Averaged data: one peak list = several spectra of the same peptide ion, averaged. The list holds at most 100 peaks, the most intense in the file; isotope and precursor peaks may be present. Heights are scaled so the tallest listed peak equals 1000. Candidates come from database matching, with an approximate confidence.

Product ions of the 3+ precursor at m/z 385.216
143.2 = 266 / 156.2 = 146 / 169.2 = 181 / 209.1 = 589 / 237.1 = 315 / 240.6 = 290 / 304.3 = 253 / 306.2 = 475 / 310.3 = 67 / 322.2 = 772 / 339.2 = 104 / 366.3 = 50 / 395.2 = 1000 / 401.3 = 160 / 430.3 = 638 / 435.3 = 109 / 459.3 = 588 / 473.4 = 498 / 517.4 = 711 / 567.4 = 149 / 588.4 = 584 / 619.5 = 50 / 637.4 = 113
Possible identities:
1. SVHALESALAR (90%)
Modifications: none; Monoisotopic mass: 1152.6251 Da; Share of listed intensity explained: 40%; Bond coverage: 3 of 10; Order not shown by the fragments: S1-A4, L5-E6, A8-R11
Annotation: 169.2 is b2-H2O | 306.2 is b3-H2O | 310.3 is b6-H2O(2+) | 395.2 is b4 | 430.3 is y4 | 517.4 is y5 | 619.5 is b6-H2O | 637.4 is b6

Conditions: The sample was sourced from Zea mays. These are HCD spectra. Fragment masses are of low resolution, good to about 0.5 m/z.